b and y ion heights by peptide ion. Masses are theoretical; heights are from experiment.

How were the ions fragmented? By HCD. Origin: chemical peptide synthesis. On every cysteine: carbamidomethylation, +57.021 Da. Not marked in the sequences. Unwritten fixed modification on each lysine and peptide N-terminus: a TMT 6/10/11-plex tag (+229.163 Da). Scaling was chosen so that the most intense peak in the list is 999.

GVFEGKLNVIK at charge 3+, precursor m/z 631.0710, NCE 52
287.19 999 b1
376.28 509 y1
386.26 649 b2
489.36 210 y2
533.33 230 b3
538.83 80 b6++
588.43 60 y3
595.37 30 b7++
652.39 80 b8++
662.37 220 b4
702.47 50 y4
719.39 130 b5
815.56 30 y5
1076.65 10 b6

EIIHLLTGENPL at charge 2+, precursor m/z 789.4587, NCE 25
229.15 370 y2
343.20 130 y3
472.30 30 b2
474.81 60 b6++
525.33 80 b7++
529.26 30 y5
553.84 40 b8++
585.38 80 b3
618.36 240 b9++
630.31 90 y6
675.38 999 b10++
722.44 100 b4
723.91 90 b11++
743.39 30 y7
835.52 120 b5
856.48 20 y8
948.61 150 b6
993.54 20 y9
1049.66 60 b7
1106.68 10 b8
1235.72 80 b9
1349.76 110 b10

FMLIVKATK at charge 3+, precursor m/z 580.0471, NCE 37
376.28 799 y1
377.24 799 b1
453.31 400 y4++
477.32 400 y2
502.85 799 y5++
508.28 799 b2
548.36 799 y3
559.39 599 y6++
595.89 400 b6++
615.93 799 y7++
621.36 799 b3
631.41 400 b7++
681.45 999 y8++
734.45 999 b4
833.52 599 b5
905.62 400 y4
1004.69 400 y5
1117.77 200 y6

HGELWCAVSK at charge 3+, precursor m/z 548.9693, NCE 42
184.12 20 b1++
212.63 30 b2++
277.15 150 b3++
333.69 110 b4++
367.23 170 b1
376.28 280 y1
424.25 100 b2
426.73 70 b5++
463.31 999 y2
506.75 110 b6++
542.27 20 b7++
553.29 949 b3
562.38 400 y3
633.41 330 y4
666.38 649 b4
793.44 200 y5
852.46 110 b5
1012.49 30 b6